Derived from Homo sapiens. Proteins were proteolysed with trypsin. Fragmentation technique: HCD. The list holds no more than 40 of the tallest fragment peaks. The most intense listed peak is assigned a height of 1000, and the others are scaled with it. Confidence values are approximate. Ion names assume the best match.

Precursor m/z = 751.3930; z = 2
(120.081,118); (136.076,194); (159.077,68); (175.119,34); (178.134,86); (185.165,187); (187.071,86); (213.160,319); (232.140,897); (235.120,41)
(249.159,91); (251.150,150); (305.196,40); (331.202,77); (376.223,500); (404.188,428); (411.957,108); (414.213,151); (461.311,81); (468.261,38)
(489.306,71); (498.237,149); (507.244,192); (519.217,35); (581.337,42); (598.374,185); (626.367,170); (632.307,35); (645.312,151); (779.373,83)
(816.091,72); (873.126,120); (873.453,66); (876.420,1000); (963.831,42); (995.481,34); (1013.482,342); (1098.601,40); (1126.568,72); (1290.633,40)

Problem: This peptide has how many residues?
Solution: Peptide length = 13 residues.

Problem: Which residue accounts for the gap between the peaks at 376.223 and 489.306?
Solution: The residue matching the gap of 113.083 is leucine or isoleucine (L/I), residue mass 113.084.

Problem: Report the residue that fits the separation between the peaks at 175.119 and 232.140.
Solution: The gap comes to 57.021. The residue that fits is glycine (G), residue mass 57.021.

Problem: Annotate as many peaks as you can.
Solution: 120.081 -> Imm-F, 136.076 -> Imm-Y, 175.119 -> y1, 185.165 -> a2, 213.160 -> b2, 232.140 -> y2, 235.120 -> int(HP), 251.150 -> int(IH), 376.223 -> b3, 404.188 -> y4, 414.213 -> int(YIH), 461.311 -> a4, 489.306 -> b4, 498.237 -> y9-H2O++, 507.244 -> y9++, 519.217 -> y5, 598.374 -> a5, 626.367 -> b5, 632.307 -> y6, 645.312 -> y11++, 779.373 -> y7, 876.420 -> y8, 995.481 -> y9-H2O, 1013.482 -> y9, 1098.601 -> b9, 1126.568 -> y10

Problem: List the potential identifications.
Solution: LVYIHPFIDGN[Deamidated]GR (secure)

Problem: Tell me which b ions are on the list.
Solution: b2, b3, b4, b5 and b9.